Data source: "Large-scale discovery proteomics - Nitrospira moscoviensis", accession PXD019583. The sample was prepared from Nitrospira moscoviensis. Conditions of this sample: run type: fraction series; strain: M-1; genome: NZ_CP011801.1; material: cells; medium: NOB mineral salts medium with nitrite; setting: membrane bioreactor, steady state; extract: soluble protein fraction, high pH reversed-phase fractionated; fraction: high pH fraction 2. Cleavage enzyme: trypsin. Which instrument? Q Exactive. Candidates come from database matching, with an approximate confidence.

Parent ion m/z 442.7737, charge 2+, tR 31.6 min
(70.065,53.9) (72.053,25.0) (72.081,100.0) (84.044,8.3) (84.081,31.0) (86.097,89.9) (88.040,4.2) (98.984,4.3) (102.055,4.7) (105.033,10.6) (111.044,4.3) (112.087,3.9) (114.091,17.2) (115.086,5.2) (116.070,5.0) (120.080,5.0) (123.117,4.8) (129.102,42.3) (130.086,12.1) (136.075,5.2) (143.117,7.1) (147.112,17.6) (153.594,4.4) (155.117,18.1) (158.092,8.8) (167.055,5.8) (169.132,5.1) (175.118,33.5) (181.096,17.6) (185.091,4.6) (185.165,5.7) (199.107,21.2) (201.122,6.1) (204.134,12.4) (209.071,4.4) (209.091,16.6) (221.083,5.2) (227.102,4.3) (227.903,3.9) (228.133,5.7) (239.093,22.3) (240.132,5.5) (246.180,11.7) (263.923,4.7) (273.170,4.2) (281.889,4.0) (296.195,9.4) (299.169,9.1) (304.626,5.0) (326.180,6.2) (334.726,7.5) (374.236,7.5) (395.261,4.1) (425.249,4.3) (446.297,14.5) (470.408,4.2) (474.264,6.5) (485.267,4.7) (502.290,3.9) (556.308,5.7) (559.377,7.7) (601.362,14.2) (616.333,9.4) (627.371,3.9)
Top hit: EPVITVVK (confidence 95%)
Molecular formula: C41H73N9O12
Mass error: -5.7 ppm
Bonds covered: 5 of 7
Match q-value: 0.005
Protein: AsmA domain-containing protein (NITMOv2_0201, A0A0K2G6P0)
Protein positions: 108-115
Protein's organism: Nitrospira moscoviensis
Stretches of unproven order: E1-P2, T5-V6
Assigned peaks: {"70.065": "imm(P)", "72.081": "imm(V)", "84.044": "imm(E-H2O)", "84.081": "imm(K-NH3)", "86.097": "imm(L/I)", "102.055": "a1", "129.102": "y1-H2O", "130.086": "y1-NH3", "147.112": "y1", "199.107": "a2", "201.122": "int TV", "209.091": "b2-H2O", "227.102": "b2", "246.180": "y2", "446.297": "y4", "559.377": "y5"}